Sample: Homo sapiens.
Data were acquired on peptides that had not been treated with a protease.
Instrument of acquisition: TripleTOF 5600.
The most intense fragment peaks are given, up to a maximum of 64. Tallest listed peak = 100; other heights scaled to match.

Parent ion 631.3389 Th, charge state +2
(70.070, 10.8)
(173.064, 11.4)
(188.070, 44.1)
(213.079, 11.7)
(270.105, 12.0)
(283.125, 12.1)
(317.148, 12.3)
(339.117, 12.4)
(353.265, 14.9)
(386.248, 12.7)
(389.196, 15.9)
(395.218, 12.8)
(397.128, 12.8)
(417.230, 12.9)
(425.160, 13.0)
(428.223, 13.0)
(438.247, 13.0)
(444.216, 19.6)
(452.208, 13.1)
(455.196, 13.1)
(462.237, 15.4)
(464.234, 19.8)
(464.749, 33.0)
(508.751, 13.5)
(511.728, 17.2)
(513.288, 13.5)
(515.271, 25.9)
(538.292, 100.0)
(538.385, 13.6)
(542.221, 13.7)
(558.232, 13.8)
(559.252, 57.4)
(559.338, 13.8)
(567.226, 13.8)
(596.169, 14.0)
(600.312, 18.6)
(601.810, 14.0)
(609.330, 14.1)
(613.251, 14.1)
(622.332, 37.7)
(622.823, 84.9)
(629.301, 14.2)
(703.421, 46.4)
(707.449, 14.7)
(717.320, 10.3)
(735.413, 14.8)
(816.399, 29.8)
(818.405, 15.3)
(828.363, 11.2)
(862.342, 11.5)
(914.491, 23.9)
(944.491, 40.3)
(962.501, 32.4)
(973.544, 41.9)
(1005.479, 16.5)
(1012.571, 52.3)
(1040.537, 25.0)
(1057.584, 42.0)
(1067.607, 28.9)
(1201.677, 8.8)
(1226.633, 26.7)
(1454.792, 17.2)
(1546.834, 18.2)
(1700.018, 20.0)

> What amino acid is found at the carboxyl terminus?
W, tryptophan.

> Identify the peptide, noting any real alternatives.
ASERDTRKLW
Match probability: 98%

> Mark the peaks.
- 703.421: y5
- 444.216: b4
- 559.252: b5
- 816.399: b7
- 944.491: b8
- 1057.584: b9
- 270.105: b3-H2O
- 542.221: b5-NH3
- 464.234: b8-NH3²⁺
- 1040.537: b9-NH3
- 622.332: parent-H2O²⁺
- 622.823: parent-NH3²⁺

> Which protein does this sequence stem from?
Origin recognition complex subunit 5 (ORC5, O43913), residues 245 to 254.